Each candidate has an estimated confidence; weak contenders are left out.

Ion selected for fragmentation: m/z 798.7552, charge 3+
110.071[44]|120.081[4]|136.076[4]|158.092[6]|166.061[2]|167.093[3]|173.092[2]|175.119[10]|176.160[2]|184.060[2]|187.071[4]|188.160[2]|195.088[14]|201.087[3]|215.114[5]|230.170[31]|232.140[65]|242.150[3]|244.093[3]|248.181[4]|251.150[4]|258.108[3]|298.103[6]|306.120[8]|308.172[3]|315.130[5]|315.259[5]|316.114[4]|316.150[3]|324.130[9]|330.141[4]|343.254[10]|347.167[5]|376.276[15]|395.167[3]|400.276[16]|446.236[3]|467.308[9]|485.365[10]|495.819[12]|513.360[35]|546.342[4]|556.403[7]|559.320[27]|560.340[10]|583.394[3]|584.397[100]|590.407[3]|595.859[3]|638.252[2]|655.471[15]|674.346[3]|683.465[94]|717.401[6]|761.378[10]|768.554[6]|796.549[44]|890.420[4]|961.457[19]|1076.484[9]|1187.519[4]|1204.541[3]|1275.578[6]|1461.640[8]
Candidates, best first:
1) (+229.16)-LGIAVIHGEAQDAESDLVDGR: 0.99
Chemical formula: C99[13C]4H169N28[15N]O36 | Calculated mass: 2393.2390 Da | Matched intensity: 94% | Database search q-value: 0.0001 | Measured neutral mass: 2393.244 Da | Stretches of unproven order: none
Fragment assignments: Imm-H = 110.071; y(1)-NH3 = 158.092; internal HG-CO = 167.093; internal EA-CO = 173.092; y(1) = 175.119; internal GE = 187.071; internal HG = 195.088; internal EA = 201.087; y(2)-NH3 = 215.114; intact tag = 230.170; y(2) = 232.140; internal GIA = 242.150; internal QD = 244.093; internal IH = 251.150; internal GEA = 258.108; internal DAE-H2O = 298.103; internal HGE-H2O = 306.120; internal IHG = 308.172; internal AQD = 315.130; a(1) = 315.259; internal DAE = 316.114; internal SDL = 316.150; internal HGE = 324.130; y(3)-NH3 = 330.141; b(1) = 343.254; y(3) = 347.167; internal HGEA = 395.167; b(2) = 400.276; y(4) = 446.236; b(7)++ = 467.308; a(3) = 485.365; b(8)++ = 495.819; b(3) = 513.360; a(4) = 556.403; y(5) = 559.320; b(9)++ = 560.340; b(4) = 584.397; b(10)++ = 595.859; a(5) = 655.471; y(6) = 674.346; b(5) = 683.465; b(12)++ = 717.401; y(7) = 761.378; a(6) = 768.554; b(6) = 796.549; y(8) = 890.420; y(9) = 961.457; y(10) = 1076.484; y(11)-NH3 = 1187.519; y(11) = 1204.541; y(12) = 1275.578; y(14) = 1461.640

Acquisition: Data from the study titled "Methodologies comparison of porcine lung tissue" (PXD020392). The specimen is from Sus scrofa domesticus. Sample details: material: lung tissue; tmt mix: control and hydrogen sulfide inhalation lung samples; fraction: fraction 4. enzyme=trypsin. Fragmentation was carried out by HCD, with Orbitrap Fusion Lumos as the instrument.